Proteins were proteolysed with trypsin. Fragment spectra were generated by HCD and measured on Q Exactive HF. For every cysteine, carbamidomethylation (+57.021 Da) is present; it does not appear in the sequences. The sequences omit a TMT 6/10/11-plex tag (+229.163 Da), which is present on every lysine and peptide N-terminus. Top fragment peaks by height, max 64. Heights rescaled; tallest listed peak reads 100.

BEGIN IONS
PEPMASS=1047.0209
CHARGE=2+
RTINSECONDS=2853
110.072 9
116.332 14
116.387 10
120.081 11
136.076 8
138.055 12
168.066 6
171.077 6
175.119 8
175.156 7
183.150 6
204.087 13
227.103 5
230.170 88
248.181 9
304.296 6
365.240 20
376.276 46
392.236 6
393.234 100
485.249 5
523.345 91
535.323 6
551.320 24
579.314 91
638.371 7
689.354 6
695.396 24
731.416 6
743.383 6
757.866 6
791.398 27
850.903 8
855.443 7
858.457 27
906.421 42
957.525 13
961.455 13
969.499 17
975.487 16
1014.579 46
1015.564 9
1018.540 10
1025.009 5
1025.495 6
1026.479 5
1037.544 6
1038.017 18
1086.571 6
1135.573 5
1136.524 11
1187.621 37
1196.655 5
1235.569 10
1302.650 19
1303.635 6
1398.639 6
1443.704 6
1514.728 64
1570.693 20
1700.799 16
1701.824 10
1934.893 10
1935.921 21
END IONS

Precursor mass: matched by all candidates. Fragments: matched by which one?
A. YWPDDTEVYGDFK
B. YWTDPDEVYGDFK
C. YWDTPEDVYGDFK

(A)

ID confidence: very strong, 99%
Peak labels: y1 at 376.276, y2 at 523.345, y3 at 638.371, y4 at 695.396, y5 at 858.457, y6 at 957.525, y7 at 1086.571, y8 at 1187.621, y9 at 1302.650, y11 at 1514.728, y11²⁺ at 757.866, y12 at 1700.799, y12²⁺ at 850.903, b1 at 393.234, b2 at 579.314, b4 at 791.398, b5 at 906.421, b7 at 1136.524, b8 at 1235.569, b9 at 1398.639, b11 at 1570.693, a1 at 365.240, a2 at 551.320, precursor-H2O²⁺ at 1038.017, imm F at 120.081, imm Y at 136.076, whole tag at 230.170